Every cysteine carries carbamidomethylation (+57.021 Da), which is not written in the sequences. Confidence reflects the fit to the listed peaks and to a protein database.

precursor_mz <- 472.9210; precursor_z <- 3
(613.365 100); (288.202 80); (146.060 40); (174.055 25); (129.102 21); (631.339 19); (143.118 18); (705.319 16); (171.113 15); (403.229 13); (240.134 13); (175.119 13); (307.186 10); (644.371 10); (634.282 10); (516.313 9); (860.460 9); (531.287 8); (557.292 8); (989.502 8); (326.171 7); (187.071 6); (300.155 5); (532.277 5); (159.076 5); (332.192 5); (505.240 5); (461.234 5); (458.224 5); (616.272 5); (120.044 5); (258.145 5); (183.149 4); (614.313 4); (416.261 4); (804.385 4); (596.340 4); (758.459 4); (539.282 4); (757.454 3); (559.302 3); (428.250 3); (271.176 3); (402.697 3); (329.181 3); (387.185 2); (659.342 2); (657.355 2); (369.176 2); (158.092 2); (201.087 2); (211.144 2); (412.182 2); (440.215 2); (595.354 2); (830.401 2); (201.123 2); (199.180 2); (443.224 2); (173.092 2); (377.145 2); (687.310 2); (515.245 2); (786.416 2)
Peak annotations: 175.119: y1, 288.202: y2, 403.229: y3, 516.313: y4, 613.365: y5, 307.186: y5 2+, 860.460: y7, 989.502: y8, 559.302: y9 2+, 659.342: y11 2+, 171.113: b2, 300.155: b3, 428.250: b4, 557.292: b5, 614.313: b6, 804.385: b7, 402.697: b7 2+, 158.092: y1-NH3, 271.176: y2-NH3, 595.354: y5-H2O, 596.340: y5-NH3, 786.416: y6-NH3, 539.282: b5-H2O, 143.118: a2, 159.076: int. EG-CO, 173.092: int. AE-CO, 183.149: int. PL-CO, 187.071: int. EG, 201.087: int. AE, 211.144: int. PL, 240.134: int. EK-H2O, 258.145: int. EK, 326.171: int. PLD, 329.181: int. AEK, 369.176: int. EKE-H2O, 377.145: int. EGW[Trp->Kynurenin], 387.185: int. EKE, 458.224: int. AEKE, 505.240: int. KEGW[Trp->Kynurenin]
Proposed peptide: VAEKEGW[Trp->Kynurenin]PLDIR 0.90
Formula: C63H101N17O20
Monoisotopic mass: 1415.7409 Da
Bonds covered: 11 of 11
Species: Homo sapiens
Precursor neutral mass: 1415.741 Da
Stretches of unproven order: none

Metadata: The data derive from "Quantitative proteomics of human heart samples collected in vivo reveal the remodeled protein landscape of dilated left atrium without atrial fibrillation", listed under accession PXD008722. The biological source of the sample is Homo sapiens. The sample: material: right atrium biopsy; clinical group: mitral valve regurgitation; fraction: 12. Protein digestion was performed with trypsin. Data were collected with HCD fragmentation on Q Exactive.